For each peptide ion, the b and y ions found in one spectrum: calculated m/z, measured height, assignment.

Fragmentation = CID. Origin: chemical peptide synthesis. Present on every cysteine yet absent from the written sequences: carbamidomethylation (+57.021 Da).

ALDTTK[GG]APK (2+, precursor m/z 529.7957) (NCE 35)
<peaks>
mz:185.128 int:22 = b2
mz:244.166 int:26 = y2
mz:300.155 int:27 = b3
mz:315.203 int:32 = y3
mz:329.698 int:2 = y5²⁺
mz:372.698 int:1 = b6²⁺
mz:380.222 int:5 = y6²⁺
mz:401.203 int:16 = b4
mz:437.735 int:49 = y7²⁺
mz:494.277 int:19 = y8²⁺
mz:502.251 int:8 = b5
mz:557.341 int:27 = y4
mz:658.388 int:36 = y5
mz:744.389 int:24 = b6
mz:759.436 int:63 = y6
mz:815.426 int:35 = b7
mz:874.463 int:100 = y7
mz:912.479 int:2 = b8
</peaks>

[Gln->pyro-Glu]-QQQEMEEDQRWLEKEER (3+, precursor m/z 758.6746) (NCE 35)
<peaks>
mz:240.098 int:9 = b2
mz:281.153 int:2 = y4²⁺
mz:304.162 int:15 = y2
mz:368.156 int:15 = b3
mz:433.204 int:4 = y3
mz:495.256 int:2 = y7²⁺
mz:497.199 int:31 = b4
mz:561.299 int:11 = y4
mz:573.307 int:8 = y8²⁺
mz:628.240 int:19 = b5
mz:637.336 int:42 = y9²⁺
mz:643.259 int:4 = b10²⁺
mz:690.342 int:17 = y5
mz:694.849 int:29 = y10²⁺
mz:736.299 int:7 = b11²⁺
mz:803.426 int:7 = y6
mz:823.892 int:81 = y12²⁺
mz:886.325 int:2 = b7
mz:889.412 int:100 = y13²⁺
mz:953.934 int:58 = y14²⁺
mz:985.931 int:30 = b15²⁺
mz:989.505 int:5 = y7
mz:1001.352 int:1 = b8
mz:1017.963 int:15 = y15²⁺
mz:1050.452 int:7 = b16²⁺
mz:1145.606 int:2 = y8
mz:1273.665 int:2 = y9
mz:1285.511 int:5 = b10
mz:1471.591 int:2 = b11
mz:1584.675 int:1 = b12
mz:1713.717 int:2 = b13
</peaks>

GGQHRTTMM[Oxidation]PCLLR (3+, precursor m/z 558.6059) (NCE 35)
<peaks>
mz:175.119 int:4 = y1
mz:201.147 int:1 = y3²⁺
mz:243.109 int:3 = b3
mz:268.638 int:1 = b5²⁺
mz:288.203 int:4 = y2
mz:319.162 int:3 = b6²⁺
mz:329.689 int:23 = y5²⁺
mz:369.686 int:12 = b7²⁺
mz:380.168 int:6 = b4
mz:401.287 int:5 = y3
mz:403.207 int:9 = y6²⁺
mz:435.206 int:23 = b8²⁺
mz:468.727 int:6 = y7²⁺
mz:508.724 int:87 = b9²⁺
mz:519.251 int:4 = y8²⁺
mz:536.269 int:9 = b5
mz:637.316 int:5 = b6
mz:647.825 int:27 = y10²⁺
mz:658.370 int:100 = y5
mz:693.807 int:8 = b12²⁺
mz:716.354 int:69 = y11²⁺
mz:738.364 int:8 = b7
mz:750.349 int:9 = b13²⁺
mz:780.384 int:3 = y12²⁺
mz:805.406 int:14 = y6
mz:869.405 int:9 = b8
mz:936.446 int:4 = y7
mz:1016.440 int:8 = b9
mz:1037.494 int:1 = y8
</peaks>

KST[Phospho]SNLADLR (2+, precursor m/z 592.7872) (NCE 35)
<peaks>
mz:175.119 int:3 = y1
mz:216.134 int:3 = b2
mz:288.203 int:100 = y2
mz:299.615 int:5 = b5²⁺
mz:397.148 int:6 = b3
mz:403.230 int:3 = y3
mz:474.267 int:4 = y4
mz:484.180 int:2 = b4
mz:528.740 int:4 = y9²⁺
mz:587.351 int:2 = y5
mz:701.394 int:5 = y6
mz:711.307 int:3 = b6
mz:782.344 int:4 = b7
mz:788.426 int:31 = y7
mz:897.371 int:74 = b8
mz:969.440 int:2 = y8
mz:1010.455 int:2 = b9
mz:1056.472 int:5 = y9
</peaks>

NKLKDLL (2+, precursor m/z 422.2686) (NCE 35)
<peaks>
mz:132.102 int:11 = y1
mz:243.145 int:25 = b2
mz:245.186 int:15 = y2
mz:300.179 int:2 = b5²⁺
mz:356.229 int:25 = b3
mz:356.721 int:58 = b6²⁺
mz:360.213 int:2 = y3
mz:365.247 int:53 = y6²⁺
mz:484.324 int:8 = b4
mz:488.308 int:26 = y4
mz:599.351 int:11 = b5
mz:601.392 int:100 = y5
mz:712.435 int:36 = b6
mz:729.487 int:4 = y6
</peaks>

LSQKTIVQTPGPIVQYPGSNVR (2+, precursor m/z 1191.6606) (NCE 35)
<peaks>
mz:457.277 int:2 = b4
mz:532.284 int:2 = y5
mz:558.325 int:4 = b5
mz:629.337 int:28 = y6
mz:643.846 int:2 = y12²⁺
mz:671.409 int:8 = b6
mz:770.477 int:15 = b7
mz:792.400 int:16 = y7
mz:898.536 int:11 = b8
mz:920.458 int:15 = y8
mz:954.533 int:3 = b18²⁺
mz:963.526 int:5 = y18²⁺
mz:999.583 int:32 = b9
mz:1019.527 int:10 = y9
mz:1096.636 int:4 = b10
mz:1104.605 int:3 = b21²⁺
mz:1132.611 int:1 = y10
mz:1135.119 int:2 = y21²⁺
mz:1153.658 int:5 = b11
mz:1229.664 int:8 = y11
mz:1286.685 int:9 = y12
mz:1363.794 int:6 = b13
mz:1383.738 int:100 = y13
mz:1462.863 int:3 = b14
mz:1484.786 int:28 = y14
mz:1590.921 int:3 = b15
mz:1612.844 int:16 = y15
mz:1711.913 int:18 = y16
mz:1753.985 int:7 = b16
mz:1824.997 int:3 = y17
mz:1908.059 int:1 = b18
mz:1926.044 int:2 = y18
</peaks>

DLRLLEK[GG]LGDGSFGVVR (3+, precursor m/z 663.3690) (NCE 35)
<peaks>
mz:229.118 int:5 = b2
mz:274.187 int:4 = y2
mz:289.176 int:2 = y5²⁺
mz:361.203 int:2 = y7²⁺
mz:370.719 int:1 = b6²⁺
mz:373.256 int:4 = y3
mz:385.219 int:21 = b3
mz:430.277 int:20 = y4
mz:447.227 int:2 = y9²⁺
mz:491.788 int:17 = b7²⁺
mz:498.303 int:22 = b4
mz:503.769 int:5 = y10²⁺
mz:548.330 int:100 = b8²⁺
mz:577.346 int:49 = y5
mz:611.388 int:50 = b5
mz:634.354 int:40 = b10²⁺
mz:689.360 int:7 = y12²⁺
mz:706.381 int:9 = b12²⁺
mz:721.399 int:46 = y7
mz:740.430 int:65 = b6
mz:745.902 int:7 = y13²⁺
mz:779.915 int:7 = b13²⁺
mz:802.444 int:5 = y14²⁺
mz:808.426 int:9 = b14²⁺
mz:836.426 int:35 = y8
mz:857.960 int:10 = b15²⁺
mz:880.494 int:9 = y15²⁺
mz:893.448 int:92 = y9
mz:907.494 int:12 = b16²⁺
mz:937.036 int:4 = y16²⁺
mz:982.568 int:11 = b7
mz:1006.532 int:10 = y10
mz:1095.652 int:2 = b8
</peaks>

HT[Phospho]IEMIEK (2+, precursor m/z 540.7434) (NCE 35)
<peaks>
mz:260.644 int:4 = y4²⁺
mz:276.155 int:40 = y2
mz:319.080 int:43 = b2
mz:325.165 int:1 = y5²⁺
mz:381.707 int:3 = y6²⁺
mz:389.239 int:36 = y3
mz:403.169 int:3 = b6²⁺
mz:432.164 int:15 = b3
mz:467.691 int:8 = b7²⁺
mz:472.214 int:5 = y7²⁺
mz:520.280 int:78 = y4
mz:561.207 int:45 = b4
mz:649.323 int:51 = y5
mz:692.247 int:45 = b5
mz:762.407 int:100 = y6
mz:805.331 int:59 = b6
mz:934.374 int:61 = b7
mz:943.421 int:35 = y7
</peaks>

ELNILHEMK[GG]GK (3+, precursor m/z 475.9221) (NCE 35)
<peaks>
mz:147.113 int:2 = y1
mz:204.134 int:6 = y2
mz:223.640 int:4 = y3²⁺
mz:243.134 int:5 = b2
mz:353.681 int:2 = y5²⁺
mz:357.177 int:2 = b3
mz:360.706 int:1 = b6²⁺
mz:422.211 int:77 = y6²⁺
mz:425.227 int:17 = b7²⁺
mz:446.272 int:13 = y3
mz:470.261 int:16 = b4
mz:478.753 int:100 = y7²⁺
mz:490.747 int:2 = b8²⁺
mz:535.295 int:80 = y8²⁺
mz:577.313 int:11 = y4
mz:583.345 int:5 = b5
mz:592.316 int:32 = y9²⁺
mz:640.327 int:12 = b10²⁺
mz:648.858 int:9 = y10²⁺
mz:706.355 int:23 = y5
</peaks>